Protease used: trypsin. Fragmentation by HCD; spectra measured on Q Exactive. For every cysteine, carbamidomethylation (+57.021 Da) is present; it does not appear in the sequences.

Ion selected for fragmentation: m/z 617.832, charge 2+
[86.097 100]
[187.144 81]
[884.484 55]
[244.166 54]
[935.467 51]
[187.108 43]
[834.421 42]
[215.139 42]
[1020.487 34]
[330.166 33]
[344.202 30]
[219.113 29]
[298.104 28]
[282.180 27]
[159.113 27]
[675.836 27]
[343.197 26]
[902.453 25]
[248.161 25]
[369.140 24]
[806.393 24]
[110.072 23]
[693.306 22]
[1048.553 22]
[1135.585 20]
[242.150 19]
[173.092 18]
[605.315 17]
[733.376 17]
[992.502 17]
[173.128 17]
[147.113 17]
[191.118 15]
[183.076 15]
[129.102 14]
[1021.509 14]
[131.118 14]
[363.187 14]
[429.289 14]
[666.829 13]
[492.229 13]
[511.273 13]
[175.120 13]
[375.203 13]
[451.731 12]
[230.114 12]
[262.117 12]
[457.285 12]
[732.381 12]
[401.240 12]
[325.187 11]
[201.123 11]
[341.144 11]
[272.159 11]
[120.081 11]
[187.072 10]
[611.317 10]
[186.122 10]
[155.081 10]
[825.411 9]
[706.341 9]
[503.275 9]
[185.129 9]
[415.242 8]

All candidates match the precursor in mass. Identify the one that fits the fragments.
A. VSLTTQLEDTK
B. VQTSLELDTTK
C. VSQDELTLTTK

Option: A; peptide: VSLTTQLEDTK. Matched b and y fragment ions: 12 for A, 3 for B and 5 for C.

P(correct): 99%
Peak annotations:
147.11  y1
248.16  y2
363.19  y3
492.23  y4
605.32  y5
733.38  y6
834.42  y7
935.47  y8
1048.55  y9
1135.59  y10
187.11  b2
401.24  b4
129.10  y1-18
282.18  b3-18
159.11  a2
325.19  int(TQL-18)
343.20  int(TQL)
86.10  immonium L/I
Probable second peptide in the scan: TLDVLSTENDK, 2+, precursor 617.81. Ions: b2 215.14, b3 330.17, y6 693.31, y7 806.39, y9 1020.49